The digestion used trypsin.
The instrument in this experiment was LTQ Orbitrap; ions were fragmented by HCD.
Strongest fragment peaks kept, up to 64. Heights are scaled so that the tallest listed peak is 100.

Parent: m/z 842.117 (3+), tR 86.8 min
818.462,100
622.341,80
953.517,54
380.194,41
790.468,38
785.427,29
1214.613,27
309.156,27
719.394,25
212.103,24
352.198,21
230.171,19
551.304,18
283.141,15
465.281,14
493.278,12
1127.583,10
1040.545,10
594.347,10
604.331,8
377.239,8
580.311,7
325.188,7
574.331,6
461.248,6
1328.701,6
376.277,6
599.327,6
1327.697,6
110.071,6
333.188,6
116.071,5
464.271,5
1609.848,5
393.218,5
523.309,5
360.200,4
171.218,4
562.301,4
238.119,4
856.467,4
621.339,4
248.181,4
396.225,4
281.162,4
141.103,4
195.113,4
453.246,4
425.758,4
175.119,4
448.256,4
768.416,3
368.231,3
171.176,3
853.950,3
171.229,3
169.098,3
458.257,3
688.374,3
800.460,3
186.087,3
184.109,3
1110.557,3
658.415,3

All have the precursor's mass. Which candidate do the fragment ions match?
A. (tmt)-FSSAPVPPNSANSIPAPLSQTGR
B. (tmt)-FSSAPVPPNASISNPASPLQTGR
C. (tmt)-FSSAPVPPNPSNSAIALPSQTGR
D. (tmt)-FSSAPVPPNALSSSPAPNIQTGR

Candidate D: (tmt)-FSSAPVPPNALSSSPAPNIQTGR. b and y ions that find a matching peak: 11 for A, 15 for B, 11 for C and 20 for D.

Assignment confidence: confident
Identified fragments: {"y1": 175.119, "y3": 333.188, "y4": 461.248, "y5": 574.331, "y6": 688.374, "y7": 785.427, "y7++": 393.218, "y8": 856.467, "y9": 953.517, "y10": 1040.545, "y11": 1127.583, "y12": 1214.613, "y13": 1327.697, "y17++": 853.950, "b1": 377.239, "b2": 464.271, "b3": 551.304, "b4": 622.341, "b5": 719.394, "b6": 818.462, "y11-NH3": 1110.557, "b4-H2O": 604.331, "b6-H2O": 800.460, "a3": 523.309, "a4": 594.347, "a6": 790.468, "internal-AP-CO": 141.103, "internal-AP": 169.098, "internal-PN-CO": 184.109, "internal-NA": 186.087, "internal-PP": 195.113, "internal-PN": 212.103, "internal-PNA": 283.141, "internal-PPN": 309.156, "internal-PNI": 325.188, "internal-PPNA": 380.194, "internal-PNAL": 396.225, "internal-PNIQ": 453.246, "internal-PPNAL": 493.278, "internal-PPNALS": 580.311, "internal-PAPNIQ": 621.339, "whole tag": 230.171, "y13 isotope": 1328.701}